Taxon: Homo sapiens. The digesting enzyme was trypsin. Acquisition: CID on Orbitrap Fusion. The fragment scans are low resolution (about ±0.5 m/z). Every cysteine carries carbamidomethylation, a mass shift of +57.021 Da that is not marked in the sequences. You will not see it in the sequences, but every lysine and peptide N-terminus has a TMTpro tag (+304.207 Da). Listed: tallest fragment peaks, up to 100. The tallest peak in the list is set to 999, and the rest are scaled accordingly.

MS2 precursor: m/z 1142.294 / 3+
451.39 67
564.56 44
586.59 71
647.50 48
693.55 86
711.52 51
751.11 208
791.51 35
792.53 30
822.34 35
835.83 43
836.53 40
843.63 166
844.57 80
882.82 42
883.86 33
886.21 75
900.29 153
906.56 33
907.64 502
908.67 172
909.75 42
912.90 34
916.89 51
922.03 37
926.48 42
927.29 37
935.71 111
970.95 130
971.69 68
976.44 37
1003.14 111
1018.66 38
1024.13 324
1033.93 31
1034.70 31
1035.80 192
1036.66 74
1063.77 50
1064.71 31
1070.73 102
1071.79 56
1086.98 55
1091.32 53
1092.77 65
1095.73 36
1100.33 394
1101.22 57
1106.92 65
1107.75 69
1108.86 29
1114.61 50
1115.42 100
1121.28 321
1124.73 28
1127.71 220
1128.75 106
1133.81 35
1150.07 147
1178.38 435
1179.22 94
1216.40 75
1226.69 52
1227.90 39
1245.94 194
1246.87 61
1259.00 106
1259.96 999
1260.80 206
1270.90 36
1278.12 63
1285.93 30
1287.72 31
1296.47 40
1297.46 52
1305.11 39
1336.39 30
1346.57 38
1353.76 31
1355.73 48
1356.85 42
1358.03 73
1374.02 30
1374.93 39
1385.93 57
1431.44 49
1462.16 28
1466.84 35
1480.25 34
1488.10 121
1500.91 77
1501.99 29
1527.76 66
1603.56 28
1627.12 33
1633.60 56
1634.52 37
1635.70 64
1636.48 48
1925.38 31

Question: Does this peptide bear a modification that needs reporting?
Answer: Yes; oxidation on M21.

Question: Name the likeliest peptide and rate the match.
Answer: GYVKDVDDGLQAAEEVGYPVM[Oxidation]IK
Reliability: 99%
Not ruled out: n/a

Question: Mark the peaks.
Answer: 1259.96 = b18^2+, 907.64 = y5, 1178.38 = b17^2+, 1100.33 = b15^2+, 1127.71 = y7, 751.11 = b8^2+, 1035.80 = b14^2+, 908.67 = y5 iso1, 900.29 = b11^2+, 1150.07 = b16^2+, 970.95 = b13^2+, 1488.10 = b22^2+, 935.71 = b12^2+, 1128.75 = y7 iso1, 1070.73 = y6, 693.55 = b7^2+ or y3-H2O, 1500.91 = b8, 451.39 = y1, 1385.93 = b7, 1071.79 = y6 iso1, 1226.69 = y8, 711.52 = y3, 1431.44 = b21^2+, 1355.73 = y9, 1356.85 = y9 iso1, 1270.90 = b6, 1466.84 = y10-H2O, 1627.12 = y12, 1501.99 = b8 iso1

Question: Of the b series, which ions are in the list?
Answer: b6, b7, b8, b11, b12, b13, b14, b15, b16, b17, b18, b21 and b22.